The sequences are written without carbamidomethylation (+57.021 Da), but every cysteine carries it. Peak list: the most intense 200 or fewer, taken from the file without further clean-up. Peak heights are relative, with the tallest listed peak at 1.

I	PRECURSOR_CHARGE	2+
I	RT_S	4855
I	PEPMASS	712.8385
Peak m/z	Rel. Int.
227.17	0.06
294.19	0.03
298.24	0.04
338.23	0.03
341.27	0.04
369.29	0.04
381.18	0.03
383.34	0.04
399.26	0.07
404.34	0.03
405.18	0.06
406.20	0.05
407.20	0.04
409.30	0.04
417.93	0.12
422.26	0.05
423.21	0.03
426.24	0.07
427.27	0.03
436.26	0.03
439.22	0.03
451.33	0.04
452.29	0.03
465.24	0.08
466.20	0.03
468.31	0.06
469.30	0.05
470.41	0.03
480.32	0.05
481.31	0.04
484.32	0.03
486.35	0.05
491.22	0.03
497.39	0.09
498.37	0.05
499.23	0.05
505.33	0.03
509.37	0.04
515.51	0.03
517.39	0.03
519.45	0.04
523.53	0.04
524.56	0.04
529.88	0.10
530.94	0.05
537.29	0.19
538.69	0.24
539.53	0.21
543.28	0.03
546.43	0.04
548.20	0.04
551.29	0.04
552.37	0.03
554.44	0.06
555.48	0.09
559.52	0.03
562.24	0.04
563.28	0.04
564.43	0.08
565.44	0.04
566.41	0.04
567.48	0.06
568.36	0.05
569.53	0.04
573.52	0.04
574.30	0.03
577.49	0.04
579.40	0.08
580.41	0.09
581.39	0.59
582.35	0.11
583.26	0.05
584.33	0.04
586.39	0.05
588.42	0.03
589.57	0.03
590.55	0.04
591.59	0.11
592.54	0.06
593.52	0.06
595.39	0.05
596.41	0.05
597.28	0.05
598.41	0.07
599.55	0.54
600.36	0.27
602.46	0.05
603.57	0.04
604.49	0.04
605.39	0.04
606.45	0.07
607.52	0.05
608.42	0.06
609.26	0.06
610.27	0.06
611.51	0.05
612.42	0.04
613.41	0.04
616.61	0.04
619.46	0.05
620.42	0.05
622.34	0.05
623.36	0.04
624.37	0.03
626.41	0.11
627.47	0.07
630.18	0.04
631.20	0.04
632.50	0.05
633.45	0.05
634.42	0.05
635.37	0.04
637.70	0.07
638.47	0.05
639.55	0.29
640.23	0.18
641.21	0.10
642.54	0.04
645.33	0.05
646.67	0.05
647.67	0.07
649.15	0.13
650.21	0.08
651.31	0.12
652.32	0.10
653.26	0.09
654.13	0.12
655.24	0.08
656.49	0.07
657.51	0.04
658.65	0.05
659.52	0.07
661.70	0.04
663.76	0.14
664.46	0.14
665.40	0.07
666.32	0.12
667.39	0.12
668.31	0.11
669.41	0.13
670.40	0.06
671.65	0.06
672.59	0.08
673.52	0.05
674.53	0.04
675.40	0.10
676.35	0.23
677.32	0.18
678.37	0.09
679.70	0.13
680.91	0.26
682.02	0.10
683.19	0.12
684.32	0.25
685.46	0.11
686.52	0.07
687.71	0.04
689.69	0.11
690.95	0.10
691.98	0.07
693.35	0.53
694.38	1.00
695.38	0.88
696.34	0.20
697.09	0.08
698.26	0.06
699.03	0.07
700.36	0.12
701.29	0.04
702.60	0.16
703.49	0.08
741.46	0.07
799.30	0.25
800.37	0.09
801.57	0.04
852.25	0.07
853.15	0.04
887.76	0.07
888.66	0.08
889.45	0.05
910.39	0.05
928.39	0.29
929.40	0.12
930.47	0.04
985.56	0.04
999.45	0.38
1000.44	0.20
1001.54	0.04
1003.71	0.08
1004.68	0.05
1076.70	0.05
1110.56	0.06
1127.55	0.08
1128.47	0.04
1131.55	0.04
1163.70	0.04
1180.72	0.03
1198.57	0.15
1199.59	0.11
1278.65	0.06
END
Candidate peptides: {"LLAQAEDFDQM(+15.99)K": 0.99}
Modified residues: oxidation on M11; Chemical formula: C61H97N15O22S; Protein's organism: Homo sapiens; Observed mass: 1423.662 Da
Identified fragments: 294.19 = y2, 422.26 = y3, 537.29 = y4, 684.32 = y5, 799.30 = y6, 928.39 = y7, 999.45 = y8, 1127.55 = y9, 564.43 = y9 2+, 1198.57 = y10, 599.55 = y10 2+, 227.17 = b2, 298.24 = b3, 426.24 = b4, 497.39 = b5, 626.41 = b6, 741.46 = b7, 1131.55 = b10, 1278.65 = b11, 666.32 = y5-H2O, 910.39 = y7-H2O, 409.30 = b4-NH3, 480.32 = b5-NH3, 685.46 = y5 M+1, 800.37 = y6 M+1, 929.40 = y7 M+1, 1000.44 = y8 M+1, 1128.47 = y9 M+1, 1199.59 = y10 M+1

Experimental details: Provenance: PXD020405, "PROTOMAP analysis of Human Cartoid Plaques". The sample originates from Homo sapiens. The sample: material: carotid atherosclerotic plaque tissue; clinical group: carotid atherosclerosis; method: SDS-PAGE in-gel tryptic digest, label-free LC-MS/MS; fraction: gel band 14. The proteins had been digested by trypsin. Method used for fragmentation: CID. Fragment m/z values are accurate only to about 0.5.